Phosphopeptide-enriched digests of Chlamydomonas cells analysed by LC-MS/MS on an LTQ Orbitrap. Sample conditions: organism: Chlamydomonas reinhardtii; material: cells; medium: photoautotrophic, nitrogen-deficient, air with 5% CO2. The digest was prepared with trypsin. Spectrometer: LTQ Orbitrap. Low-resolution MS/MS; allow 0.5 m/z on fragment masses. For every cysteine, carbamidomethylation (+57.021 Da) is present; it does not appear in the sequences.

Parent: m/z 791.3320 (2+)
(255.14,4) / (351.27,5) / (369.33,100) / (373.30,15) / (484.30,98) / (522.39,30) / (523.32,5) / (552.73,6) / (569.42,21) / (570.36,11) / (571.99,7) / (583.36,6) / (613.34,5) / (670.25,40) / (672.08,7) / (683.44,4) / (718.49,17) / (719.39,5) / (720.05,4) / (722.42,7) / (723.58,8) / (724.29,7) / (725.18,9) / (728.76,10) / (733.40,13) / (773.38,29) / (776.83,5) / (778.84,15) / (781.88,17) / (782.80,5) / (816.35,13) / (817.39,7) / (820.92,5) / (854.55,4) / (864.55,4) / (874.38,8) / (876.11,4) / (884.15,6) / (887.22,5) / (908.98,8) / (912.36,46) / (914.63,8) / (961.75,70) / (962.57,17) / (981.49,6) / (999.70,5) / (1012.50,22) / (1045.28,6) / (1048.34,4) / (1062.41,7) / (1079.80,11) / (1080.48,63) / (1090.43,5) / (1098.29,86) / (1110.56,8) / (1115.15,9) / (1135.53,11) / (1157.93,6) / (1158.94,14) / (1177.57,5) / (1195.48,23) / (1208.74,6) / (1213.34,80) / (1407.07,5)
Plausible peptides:
* [Gln->pyro-Glu]-QPS[Phospho]ASSSGFSVDPPR [probable]
* [Gln->pyro-Glu]-QPSAS[Phospho]SSGFSVDPPR [outside chance]
Modifications: cyclisation to pyroglutamate on the N-terminus and phosphorylation on S3 | Molecular formula: C64H97N18O27P | Precursor error: -0.9 ppm | Explained intensity: 60% | Observed mass: 1580.649 Da | Order not fixed by the main ion series: Q1-A4, G8-F9, P13-R15
Peak assignments for the leading candidate:
- y2-17, 255.14
- y3-18, 351.27
- y3, 369.33
- y4, 484.30
- y5, 583.36
- y6, 670.25
- y8, 874.38
- b9, 912.36
- y9, 961.75
- y9 isotope, 962.57
- b10-18, 981.49
- b11-18, 1080.48
- b11, 1098.29
- y11, 1135.53
- b12-18, 1195.48
- b12, 1213.34